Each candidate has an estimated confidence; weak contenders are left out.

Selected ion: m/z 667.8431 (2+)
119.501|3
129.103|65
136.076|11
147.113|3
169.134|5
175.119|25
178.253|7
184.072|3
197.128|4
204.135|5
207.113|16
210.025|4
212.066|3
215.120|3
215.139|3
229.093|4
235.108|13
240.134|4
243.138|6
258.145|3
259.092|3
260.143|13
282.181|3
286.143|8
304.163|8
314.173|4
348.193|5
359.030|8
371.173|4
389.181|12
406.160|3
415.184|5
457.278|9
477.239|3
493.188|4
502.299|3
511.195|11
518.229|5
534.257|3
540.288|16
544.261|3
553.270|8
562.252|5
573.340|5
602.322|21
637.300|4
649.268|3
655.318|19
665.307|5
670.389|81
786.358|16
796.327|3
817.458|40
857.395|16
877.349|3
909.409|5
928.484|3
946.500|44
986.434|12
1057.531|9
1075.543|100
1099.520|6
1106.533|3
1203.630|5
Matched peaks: y1 (175.119) | y4 (502.299) | y5 (573.340) | y6 (670.389) | y7 (817.458) | y8 (946.500) | y9 (1075.543) | y10 (1203.630) | y10(2+) (602.322) | b2 (260.143) | b4 (518.229) | y8-18 (928.484) | y9-18 (1057.531) | b3-18 (371.173) | int(KE-18) (240.134) | int(KE) (258.145) | int(EE) (259.092) | int(PAI) (282.181) | int(EEF) (406.160) | int(KEEF) (534.257)
Putative peptide: MKEEFPAIVDR
Certainty: high
Other candidates: none
Elemental formula: C59H95N15O18S | Theoretical neutral mass: 1333.6700 Da | Cleavages seen: 8 of 10 | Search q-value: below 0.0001 | Order not fixed by the main ion series: I8-D10

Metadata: The analysed material came from Moorella thermoacetica ATCC 39073. Sample details: strain: ATCC 39073. Enzymatic digestion was performed using trypsin. Fragmentation by HCD; spectra measured on Orbitrap Fusion Lumos.